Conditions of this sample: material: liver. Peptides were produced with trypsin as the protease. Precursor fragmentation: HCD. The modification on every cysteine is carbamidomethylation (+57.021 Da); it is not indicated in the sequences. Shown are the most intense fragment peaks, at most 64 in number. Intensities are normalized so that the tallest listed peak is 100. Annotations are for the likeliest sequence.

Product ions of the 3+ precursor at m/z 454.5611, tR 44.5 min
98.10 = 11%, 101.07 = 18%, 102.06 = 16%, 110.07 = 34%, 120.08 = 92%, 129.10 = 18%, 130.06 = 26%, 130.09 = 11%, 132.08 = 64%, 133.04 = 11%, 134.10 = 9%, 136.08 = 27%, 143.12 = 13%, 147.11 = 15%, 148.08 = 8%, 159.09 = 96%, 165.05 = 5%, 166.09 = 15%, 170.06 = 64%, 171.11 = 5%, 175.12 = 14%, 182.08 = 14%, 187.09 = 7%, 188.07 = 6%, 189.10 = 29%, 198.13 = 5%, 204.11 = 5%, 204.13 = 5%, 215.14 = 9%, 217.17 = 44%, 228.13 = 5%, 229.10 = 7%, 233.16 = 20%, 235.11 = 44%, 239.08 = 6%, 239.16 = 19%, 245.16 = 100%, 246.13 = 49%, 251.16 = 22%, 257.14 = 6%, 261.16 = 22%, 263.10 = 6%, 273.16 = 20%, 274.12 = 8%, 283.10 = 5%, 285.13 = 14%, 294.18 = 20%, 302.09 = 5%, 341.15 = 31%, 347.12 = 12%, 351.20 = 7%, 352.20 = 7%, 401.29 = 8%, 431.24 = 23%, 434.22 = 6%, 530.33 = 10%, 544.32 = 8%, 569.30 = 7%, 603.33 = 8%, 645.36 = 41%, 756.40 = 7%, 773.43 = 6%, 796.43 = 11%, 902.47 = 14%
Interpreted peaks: {"159.09": "imm(W)", "120.08": "imm(F)", "110.07": "imm(H)", "431.24": "y3", "294.18": "y2", "101.07": "imm(Q)", "129.10": "y1-H2O", "102.06": "imm(E)", "147.11": "y1", "902.47": "y7", "347.12": "b2", "133.04": "imm(C(cam))", "130.09": "y1-NH3", "544.32": "y4", "756.40": "y6-NH3", "773.43": "y6"}
Top candidate: WCIEQTLHFK (99%)
Modified residues: only the fixed ones | Share of listed intensity explained: 31% | Neutral mass: 1360.661 Da | Termini: one end was not made by the enzyme | Residues whose order the peaks leave open: W1-C2, Q5-T6